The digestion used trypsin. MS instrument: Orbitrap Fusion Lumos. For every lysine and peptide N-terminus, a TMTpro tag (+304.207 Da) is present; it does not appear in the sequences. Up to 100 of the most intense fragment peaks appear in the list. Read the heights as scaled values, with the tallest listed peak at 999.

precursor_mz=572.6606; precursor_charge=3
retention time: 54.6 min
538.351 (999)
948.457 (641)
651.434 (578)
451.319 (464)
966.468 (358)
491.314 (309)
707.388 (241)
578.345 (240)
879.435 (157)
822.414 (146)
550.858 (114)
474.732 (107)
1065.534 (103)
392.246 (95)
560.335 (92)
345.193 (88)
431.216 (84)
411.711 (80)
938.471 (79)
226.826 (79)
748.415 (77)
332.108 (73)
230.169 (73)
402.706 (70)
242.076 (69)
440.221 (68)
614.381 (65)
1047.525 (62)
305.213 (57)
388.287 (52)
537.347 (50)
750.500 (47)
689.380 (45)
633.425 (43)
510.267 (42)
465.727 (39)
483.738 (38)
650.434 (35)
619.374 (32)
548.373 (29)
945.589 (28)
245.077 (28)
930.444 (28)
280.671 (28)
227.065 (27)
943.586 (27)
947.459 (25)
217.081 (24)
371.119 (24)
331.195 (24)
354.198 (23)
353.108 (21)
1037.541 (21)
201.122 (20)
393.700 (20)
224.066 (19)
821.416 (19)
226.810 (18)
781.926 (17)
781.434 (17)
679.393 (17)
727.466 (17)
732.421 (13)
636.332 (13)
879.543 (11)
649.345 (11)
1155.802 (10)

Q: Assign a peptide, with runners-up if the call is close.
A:
1. SVSEDGSVLSK (0.99)

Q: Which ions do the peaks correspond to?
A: 201.122 = int(LS); 217.081 = int(SE); 227.065 = int(ED-H2O); 245.077 = int(ED); 305.213 = whole tag; 332.108 = int(SED); 392.246 = b1; 451.319 = y1; 491.314 = b2; 538.351 = y2; 560.335 = b3-H2O; 578.345 = b3; 633.425 = y3-H2O; 651.434 = y3; 679.393 = a4; 689.380 = b4-H2O; 707.388 = b4; 750.500 = y4; 822.414 = b5; 879.435 = b6; 938.471 = a7; 948.457 = b7-H2O; 966.468 = b7; 1037.541 = a8; 1047.525 = b8-H2O; 1065.534 = b8

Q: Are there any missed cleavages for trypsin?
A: Count: 0.